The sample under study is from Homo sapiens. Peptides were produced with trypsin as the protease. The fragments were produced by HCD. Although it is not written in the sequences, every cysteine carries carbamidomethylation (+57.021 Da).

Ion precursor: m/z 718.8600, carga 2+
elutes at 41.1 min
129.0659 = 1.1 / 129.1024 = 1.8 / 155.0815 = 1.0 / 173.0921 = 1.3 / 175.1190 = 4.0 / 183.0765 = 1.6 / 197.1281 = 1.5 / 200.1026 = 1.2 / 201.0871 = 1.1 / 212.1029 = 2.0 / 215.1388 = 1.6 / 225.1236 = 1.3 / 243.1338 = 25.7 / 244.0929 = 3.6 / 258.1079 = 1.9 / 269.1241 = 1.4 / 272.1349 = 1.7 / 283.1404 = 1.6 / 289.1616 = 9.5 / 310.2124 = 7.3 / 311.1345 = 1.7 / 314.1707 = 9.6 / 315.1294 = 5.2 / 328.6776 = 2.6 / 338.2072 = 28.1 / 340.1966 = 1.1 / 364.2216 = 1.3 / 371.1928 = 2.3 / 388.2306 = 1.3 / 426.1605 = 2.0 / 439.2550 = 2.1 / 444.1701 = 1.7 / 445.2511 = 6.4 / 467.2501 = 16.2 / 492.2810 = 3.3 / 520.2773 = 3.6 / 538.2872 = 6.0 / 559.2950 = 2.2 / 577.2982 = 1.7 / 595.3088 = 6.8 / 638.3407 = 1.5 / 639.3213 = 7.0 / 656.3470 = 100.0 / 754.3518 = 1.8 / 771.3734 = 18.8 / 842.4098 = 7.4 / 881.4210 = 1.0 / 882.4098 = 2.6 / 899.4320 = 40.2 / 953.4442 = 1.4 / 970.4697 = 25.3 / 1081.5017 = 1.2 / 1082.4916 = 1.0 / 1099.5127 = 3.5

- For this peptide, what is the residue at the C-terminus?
  Arginine (R).

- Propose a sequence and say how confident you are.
  [Gln->pyro-Glu]-QLLEAGADPNGVNR 99%

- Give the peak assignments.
  129.0659 → AG internal
173.0921 → EA-CO internal
175.1190 → y1
183.0765 → EA-H2O internal
197.1281 → a2
200.1026 → AGA internal
201.0871 → EA internal
212.1029 → PN internal
215.1388 → LE-CO internal
225.1236 → b2
243.1338 → LE internal
244.0929 → GAD internal
258.1079 → EAG internal
269.1241 → PNG internal
272.1349 → y2-NH3
289.1616 → y2
310.2124 → a3
314.1707 → LEA internal
315.1294 → AGAD internal
338.2072 → b3
371.1928 → LEAG internal
388.2306 → y3
439.2550 → a4
445.2511 → y4
467.2501 → b4
520.2773 → b5-H2O
538.2872 → b5
559.2950 → y5
577.2982 → b6-H2O
595.3088 → b6
639.3213 → y6-NH3
656.3470 → y6
754.3518 → y7-NH3
771.3734 → y7
842.4098 → y8
881.4210 → y9-H2O
882.4098 → y9-NH3
899.4320 → y9
953.4442 → y10-NH3
970.4697 → y10
1081.5017 → y11-H2O
1082.4916 → y11-NH3
1099.5127 → y11

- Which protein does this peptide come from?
  Cyclin-dependent kinase 4 inhibitor B (CDKN2B, P42772), residues 32 to 45.

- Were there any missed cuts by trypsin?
  There are none.

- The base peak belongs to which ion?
  m/z 656.3470 is identified as y6, representing the last 6 residues (PNGVNR), charge 1+.